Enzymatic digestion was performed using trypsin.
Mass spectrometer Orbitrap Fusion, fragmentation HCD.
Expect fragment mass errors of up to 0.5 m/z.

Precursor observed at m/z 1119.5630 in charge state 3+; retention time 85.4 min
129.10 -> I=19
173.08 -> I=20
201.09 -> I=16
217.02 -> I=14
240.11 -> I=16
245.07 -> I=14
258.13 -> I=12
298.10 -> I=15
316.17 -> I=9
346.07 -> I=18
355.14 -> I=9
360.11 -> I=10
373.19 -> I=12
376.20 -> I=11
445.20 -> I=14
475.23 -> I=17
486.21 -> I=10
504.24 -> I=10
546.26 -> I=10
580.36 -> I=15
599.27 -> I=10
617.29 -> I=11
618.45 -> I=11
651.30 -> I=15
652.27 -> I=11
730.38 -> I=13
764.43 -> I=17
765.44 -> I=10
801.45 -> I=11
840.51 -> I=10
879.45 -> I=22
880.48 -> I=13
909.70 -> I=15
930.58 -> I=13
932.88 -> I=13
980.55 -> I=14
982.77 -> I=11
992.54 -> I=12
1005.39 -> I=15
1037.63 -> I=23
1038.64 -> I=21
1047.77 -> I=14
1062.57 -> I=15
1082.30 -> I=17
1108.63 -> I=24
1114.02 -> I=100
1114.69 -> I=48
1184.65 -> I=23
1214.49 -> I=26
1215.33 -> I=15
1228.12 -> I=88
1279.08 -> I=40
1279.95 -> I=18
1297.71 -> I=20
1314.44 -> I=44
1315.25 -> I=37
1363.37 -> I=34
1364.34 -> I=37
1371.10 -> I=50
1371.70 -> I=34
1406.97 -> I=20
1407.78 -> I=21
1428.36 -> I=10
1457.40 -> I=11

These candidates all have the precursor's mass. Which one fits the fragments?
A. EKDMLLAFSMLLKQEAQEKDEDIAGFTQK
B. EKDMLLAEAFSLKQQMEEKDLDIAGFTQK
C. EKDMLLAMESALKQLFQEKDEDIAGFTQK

Option B, EKDMLLAEAFSLKQQMEEKDLDIAGFTQK. Per candidate, the matched b and y ions number 18 for A, 22 for B and 16 for C.

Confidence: firm, 99%
Matched peaks:
y(3): 376.20
y(5): 580.36
y(6): 651.30
y(7): 764.43
y(8): 879.45
y(9): 992.54
y(17)++: 1005.39
y(21)++: 1214.49
y(22)++: 1279.08
y(23)++: 1314.44
y(24)++: 1371.10
b(2): 258.13
b(3): 373.19
b(4): 504.24
b(5): 617.29
b(6): 730.38
b(7): 801.45
b(8): 930.58
y(1)-H2O: 129.10
b(2)-H2O: 240.11
b(3)-H2O: 355.14
b(4)-H2O: 486.21
b(5)-H2O: 599.27
b(11)++ or y(11)++: 618.45
y(7) isotope: 765.44
y(8) isotope: 880.48